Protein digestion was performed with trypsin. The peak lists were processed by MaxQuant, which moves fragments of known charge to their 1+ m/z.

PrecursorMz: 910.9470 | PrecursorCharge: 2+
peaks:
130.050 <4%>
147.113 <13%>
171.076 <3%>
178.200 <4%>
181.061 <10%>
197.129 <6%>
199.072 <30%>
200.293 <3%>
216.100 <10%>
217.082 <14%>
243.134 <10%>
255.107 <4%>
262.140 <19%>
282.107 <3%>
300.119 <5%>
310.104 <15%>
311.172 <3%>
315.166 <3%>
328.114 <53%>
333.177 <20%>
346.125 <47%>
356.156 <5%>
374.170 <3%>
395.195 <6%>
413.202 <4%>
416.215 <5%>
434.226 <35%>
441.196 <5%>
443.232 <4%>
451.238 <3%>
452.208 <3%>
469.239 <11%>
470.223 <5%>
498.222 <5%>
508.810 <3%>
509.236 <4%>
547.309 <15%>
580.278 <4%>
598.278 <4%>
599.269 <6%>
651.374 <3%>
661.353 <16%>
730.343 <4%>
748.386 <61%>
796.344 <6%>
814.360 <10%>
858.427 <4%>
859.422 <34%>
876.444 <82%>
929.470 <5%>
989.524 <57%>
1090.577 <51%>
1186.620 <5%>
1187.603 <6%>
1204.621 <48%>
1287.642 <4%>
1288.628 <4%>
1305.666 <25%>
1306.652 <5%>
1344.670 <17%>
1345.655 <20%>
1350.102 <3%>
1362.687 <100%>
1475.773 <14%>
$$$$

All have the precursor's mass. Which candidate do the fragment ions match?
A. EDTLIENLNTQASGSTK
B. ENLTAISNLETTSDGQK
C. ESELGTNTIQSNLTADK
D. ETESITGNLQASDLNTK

Choice C (ESELGTNTIQSNLTADK).

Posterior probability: 0.99
Annotation:
m/z 147.113: y1
m/z 262.140: y2
m/z 333.177: y3
m/z 434.226: y4
m/z 547.309: y5
m/z 661.353: y6
m/z 748.386: y7
m/z 876.444: y8
m/z 989.524: y9
m/z 1090.577: y10
m/z 1204.621: y11
m/z 1305.666: y12
m/z 1362.687: y13
m/z 1475.773: y14
m/z 217.082: b2
m/z 346.125: b3
m/z 315.166: y3-18
m/z 416.215: y4-18
m/z 858.427: y8-18
m/z 859.422: y8-17
m/z 1187.603: y11-17
m/z 1344.670: y13-18
m/z 1345.655: y13-17
m/z 199.072: b2-18
m/z 328.114: b3-18
m/z 441.196: b4-18
m/z 498.222: b5-18
m/z 599.269: b6-18
m/z 814.360: b8-18
m/z 216.100: internal-TN
m/z 243.134: internal-EL
m/z 374.170: internal-GTNT